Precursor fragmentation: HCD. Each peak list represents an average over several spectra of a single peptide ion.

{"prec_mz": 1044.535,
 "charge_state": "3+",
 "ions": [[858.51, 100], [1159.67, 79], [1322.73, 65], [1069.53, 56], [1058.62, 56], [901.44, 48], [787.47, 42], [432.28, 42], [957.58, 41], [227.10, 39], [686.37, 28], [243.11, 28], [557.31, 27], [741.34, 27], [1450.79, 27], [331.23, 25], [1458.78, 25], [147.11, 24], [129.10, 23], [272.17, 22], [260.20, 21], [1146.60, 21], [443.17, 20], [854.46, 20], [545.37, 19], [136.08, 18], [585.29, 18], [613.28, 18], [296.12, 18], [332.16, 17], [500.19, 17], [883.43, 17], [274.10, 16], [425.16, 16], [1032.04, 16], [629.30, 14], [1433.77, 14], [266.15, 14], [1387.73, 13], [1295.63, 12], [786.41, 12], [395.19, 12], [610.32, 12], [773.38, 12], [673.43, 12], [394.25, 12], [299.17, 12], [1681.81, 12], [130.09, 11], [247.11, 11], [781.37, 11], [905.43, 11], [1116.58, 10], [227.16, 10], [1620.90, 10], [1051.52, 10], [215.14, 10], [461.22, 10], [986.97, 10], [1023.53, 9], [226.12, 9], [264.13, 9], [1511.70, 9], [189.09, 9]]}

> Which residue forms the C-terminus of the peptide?
K, lysine.

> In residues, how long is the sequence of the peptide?
Its length is 29 residues.

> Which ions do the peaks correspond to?
129.10 -> y1-H2O | 130.09 -> y1-NH3 | 136.08 -> imm. Y | 147.11 -> y1 | 189.09 -> a2 | 215.14 -> int. LT | 226.12 -> int. QP | 227.10 -> int. PE | 243.11 -> int. NQ | 260.20 -> y2 | 266.15 -> int. PAP | 274.10 -> int. SEG | 296.12 -> b3-H2O | 299.17 -> int. GLQ | 331.23 -> y3 | 332.16 -> int. PAY | 394.25 -> int. PKPA | 395.19 -> int. PAPE | 432.28 -> y4 | 443.17 -> int. PESE | 500.19 -> int. PESEG | 545.37 -> y5 | 557.31 -> int. PKPAY | 610.32 -> b6 | 613.28 -> int. PESEGL | 673.43 -> y6 | 773.38 -> b7 | 787.47 -> y7 | 858.51 -> y8 | 883.43 -> b8-H2O | 901.44 -> b8 | 957.58 -> y9 | 986.97 -> b18++ | 1023.53 -> y19-NH3++ | 1032.04 -> y19++ | 1051.52 -> b10-H2O | 1058.62 -> y10 | 1069.53 -> b10 | 1159.67 -> y11 | 1295.63 -> b12 | 1322.73 -> y12 | 1433.77 -> y13-NH3 | 1450.79 -> y13 | 1511.70 -> b14 | 1620.90 -> y15 | 1681.81 -> b16

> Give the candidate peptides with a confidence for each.
DTPKPAYQPAPESEGLQYTTVANQLTALK
Reliability: 0.99
Close rivals: n/a

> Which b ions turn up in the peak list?
b6, b7, b8, b10, b12, b14, b16 and b18.

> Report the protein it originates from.
Uncharacterized lipoprotein GfcD (gfcD, P75882), residues 286 to 314.

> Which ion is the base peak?
The signal at m/z 858.51 is annotated y8: the last 8 residues (ANQLTALK), charge 1+.

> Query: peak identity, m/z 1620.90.
At m/z 1620.90: y15, corresponding to the last 15 residues (GLQYTTVANQLTALK), charge 1+.